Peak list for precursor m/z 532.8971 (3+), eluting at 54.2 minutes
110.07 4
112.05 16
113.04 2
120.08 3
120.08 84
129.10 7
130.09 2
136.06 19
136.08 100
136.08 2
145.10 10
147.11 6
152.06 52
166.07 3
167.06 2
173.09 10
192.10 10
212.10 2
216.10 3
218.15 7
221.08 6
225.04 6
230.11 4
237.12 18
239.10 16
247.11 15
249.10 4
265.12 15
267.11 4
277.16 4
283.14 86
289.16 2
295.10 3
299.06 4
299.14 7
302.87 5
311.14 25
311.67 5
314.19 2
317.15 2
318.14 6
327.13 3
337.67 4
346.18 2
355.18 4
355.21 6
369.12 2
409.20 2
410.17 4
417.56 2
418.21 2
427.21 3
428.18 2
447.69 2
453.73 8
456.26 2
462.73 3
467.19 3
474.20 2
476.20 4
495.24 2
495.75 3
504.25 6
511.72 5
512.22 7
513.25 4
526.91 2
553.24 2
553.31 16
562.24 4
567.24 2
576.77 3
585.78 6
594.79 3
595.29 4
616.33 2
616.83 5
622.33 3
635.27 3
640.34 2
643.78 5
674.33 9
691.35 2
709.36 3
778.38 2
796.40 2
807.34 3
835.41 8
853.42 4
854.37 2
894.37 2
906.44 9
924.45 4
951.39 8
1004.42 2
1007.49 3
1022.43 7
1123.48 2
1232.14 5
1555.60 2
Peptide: FYYTAGSSS(ph)PTHAK
Confidence: favoured, 65%
Also possible: FYYTAGSS(ph)SPTHAK - outside chance, 30%
The doubt is over which residue is modified.
Source protein: Claudin-11 (CLDN11, O75508)
Residues: 190-203
Precursor neutral mass: 1595.669 Da
Annotated peaks (top candidate): Y immonium at 136.08; a(2) at 283.14; F immonium at 120.08; b(2) at 311.14; YT-CO internal at 237.12; y(5) at 553.31; YT internal at 265.12; YT-H2O internal at 247.11; TA internal at 173.09; TA-CO internal at 145.10; y(9) at 951.39; YY-CO internal at 299.14; y(10) at 1022.43; y(2) at 218.15; y(1)-H2O at 129.10; y(1) at 147.11; y(3) at 355.21; y(12) 2+ at 643.78; y(6)-H3PO4 2+ at 311.67; y(10) 2+ at 511.72; TAG internal at 230.11; y(11)-H3PO4 2+ at 513.25; y(9) 2+ at 476.20; H immonium at 110.07; y(7)-H3PO4 2+ at 355.18; y(10)-H3PO4 at 924.45; y(5) 2+ at 277.16; y(11) 2+ at 562.24; y(9)-H3PO4 at 853.42; YYT-H2O internal at 410.17; y(7)-H3PO4 at 709.36; YY internal at 327.13; AGS internal at 216.10; y(7) at 807.34; y(12)-H3PO4 2+ at 594.79; y(9)-H3PO4 2+ at 427.21; y(10)-H3PO4 2+ at 462.73; y(6)-H3PO4 at 622.33; y(9)-H2O 2+ at 467.19; TAGS internal at 317.15; y(11) at 1123.48; y(8) at 894.37; YYT internal at 428.18; y(8)-H3PO4 at 796.40; y(8) 2+ at 447.69; y(4) at 456.26; TAG-H2O internal at 212.10; y(11)-H2O 2+ at 553.24; y(1)-NH3 at 130.09; b(3) at 474.20; y(10)-H2O at 1004.42

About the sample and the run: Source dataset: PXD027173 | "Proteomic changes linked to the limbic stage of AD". Taxon: Homo sapiens. Conditions of this sample: material: brain tissue, entorhinal cortex; clinical group: Alzheimer's disease (Braak stage III-IV); extract: Fe(III)-IMAC phosphopeptide enrichment. Proteins were cut into peptides with trypsin. Fragmentation by HCD; spectra measured on Q Exactive HF.